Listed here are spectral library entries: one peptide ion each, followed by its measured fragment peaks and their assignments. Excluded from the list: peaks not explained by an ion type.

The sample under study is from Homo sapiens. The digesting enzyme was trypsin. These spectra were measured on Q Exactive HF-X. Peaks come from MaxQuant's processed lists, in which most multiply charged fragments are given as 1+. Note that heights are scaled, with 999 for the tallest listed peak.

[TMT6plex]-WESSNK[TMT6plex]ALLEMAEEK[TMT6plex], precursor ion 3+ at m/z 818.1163
productMz:102.055; height:73; assignment:E immonium
productMz:230.171; height:999; assignment:whole tag
productMz:376.277; height:326; assignment:y1
productMz:388.255; height:38; assignment:a1
productMz:416.250; height:56; assignment:b1
productMz:505.319; height:72; assignment:y2
productMz:545.293; height:59; assignment:b2
productMz:634.361; height:38; assignment:y3
productMz:679.375; height:49; assignment:b8-NH3 2+
productMz:836.440; height:75; assignment:y5
productMz:965.484; height:59; assignment:y6
productMz:1078.568; height:50; assignment:y7
productMz:1190.661; height:68; assignment:b6
productMz:1233.703; height:63; assignment:a7
productMz:1261.697; height:127; assignment:b7
productMz:1346.786; height:48; assignment:a8
productMz:1374.782; height:138; assignment:b8
productMz:1487.867; height:65; assignment:b9
productMz:1616.911; height:132; assignment:b10
productMz:2452.344; height:416; assignment:parent
Conf.: secure, 99%

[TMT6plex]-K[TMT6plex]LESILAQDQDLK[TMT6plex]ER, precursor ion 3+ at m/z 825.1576
productMz:102.055; height:22; assignment:E immonium
productMz:175.119; height:169; assignment:y1
productMz:230.171; height:488; assignment:whole tag
productMz:587.430; height:52; assignment:b1
productMz:774.506; height:228; assignment:y4
productMz:829.557; height:76; assignment:b3
productMz:888.593; height:32; assignment:a4
productMz:916.589; height:147; assignment:b4
productMz:1000.567; height:50; assignment:y6-NH3
productMz:1001.679; height:116; assignment:a5
productMz:1017.592; height:202; assignment:y6
productMz:1029.674; height:176; assignment:b5
productMz:1132.620; height:35; assignment:y7
productMz:1142.758; height:155; assignment:b6
productMz:1213.796; height:68; assignment:b7
productMz:1331.714; height:69; assignment:y9
productMz:1341.855; height:36; assignment:b8
productMz:1444.798; height:54; assignment:y10
productMz:1456.885; height:49; assignment:b9
productMz:1699.968; height:25; assignment:b11
productMz:2473.467; height:999; assignment:parent
Conf.: secure, 99%

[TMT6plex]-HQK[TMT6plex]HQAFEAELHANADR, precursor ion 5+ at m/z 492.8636
productMz:101.071; height:101; assignment:Q immonium
productMz:102.055; height:91; assignment:E immonium
productMz:110.072; height:999; assignment:H immonium
productMz:112.087; height:30; assignment:R-NH3 immonium
productMz:120.081; height:236; assignment:F immonium
productMz:158.093; height:46; assignment:y1-NH3
productMz:175.119; height:254; assignment:y1
productMz:186.088; height:36; assignment:int(AN)
productMz:201.088; height:39; assignment:int(EA)
productMz:209.104; height:35; assignment:int(HA)
productMz:219.113; height:35; assignment:int(AF)
productMz:230.171; height:484; assignment:whole tag
productMz:251.151; height:28; assignment:int(LH)
productMz:266.126; height:27; assignment:int(HQ)
productMz:277.119; height:58; assignment:int(FE)
productMz:348.156; height:52; assignment:int(AFE)
productMz:361.184; height:38; assignment:y3
productMz:367.230; height:62; assignment:b1
productMz:458.201; height:58; assignment:y4-NH3
productMz:475.227; height:138; assignment:y4
productMz:546.264; height:421; assignment:y5
productMz:683.323; height:291; assignment:y6
productMz:824.553; height:117; assignment:a3
productMz:852.547; height:425; assignment:b3
productMz:961.611; height:446; assignment:a4
productMz:989.608; height:308; assignment:b4
productMz:1089.672; height:103; assignment:a5
productMz:1117.665; height:349; assignment:b5
productMz:1188.703; height:294; assignment:b6
productMz:1335.775; height:81; assignment:b7
productMz:1464.815; height:302; assignment:b8
productMz:1535.853; height:164; assignment:b9
productMz:1647.874; height:40; assignment:b10-NH3
productMz:1664.896; height:135; assignment:b10
Conf.: secure, 99%